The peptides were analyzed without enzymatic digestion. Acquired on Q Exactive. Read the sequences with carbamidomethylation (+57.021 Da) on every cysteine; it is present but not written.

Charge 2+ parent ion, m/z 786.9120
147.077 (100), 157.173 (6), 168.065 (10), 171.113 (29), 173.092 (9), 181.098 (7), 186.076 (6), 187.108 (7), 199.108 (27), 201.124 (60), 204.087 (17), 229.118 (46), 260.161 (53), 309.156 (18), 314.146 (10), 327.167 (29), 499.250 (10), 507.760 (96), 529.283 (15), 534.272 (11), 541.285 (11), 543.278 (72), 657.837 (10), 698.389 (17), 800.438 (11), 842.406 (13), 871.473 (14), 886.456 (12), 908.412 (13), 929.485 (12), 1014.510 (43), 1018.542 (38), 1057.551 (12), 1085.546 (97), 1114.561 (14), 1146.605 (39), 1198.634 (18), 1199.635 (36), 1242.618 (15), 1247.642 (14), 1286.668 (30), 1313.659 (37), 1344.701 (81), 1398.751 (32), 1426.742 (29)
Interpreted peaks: 147.077 = y1, 171.113 = int PT-CO, 181.098 = int PT-H2O, 199.108 = int PT, 201.124 = a2, 229.118 = b2, 260.161 = y2, 309.156 = int PTQ-H2O, 314.146 = int ANQ, 327.167 = int PTQ, 800.438 = y7, 871.473 = y8, 929.485 = b8, 1018.542 = y9, 1114.561 = b10, 1146.605 = y10, 1242.618 = b11, 1247.642 = y11, 1313.659 = b12, 1344.701 = y12, 1398.751 = a13, 1426.742 = b13
Rank 1: VEPTQFARANQAIQ
Confidence: firm, 99%
Mods: none
Molecular formula: C68H109N21O22
Error: +2.4 ppm
Matched intensity: 56%
Cleavages seen: 11 of 13
Observed mass: 1571.809 Da
Order not fixed by the main ion series: V1-E2, A9-N10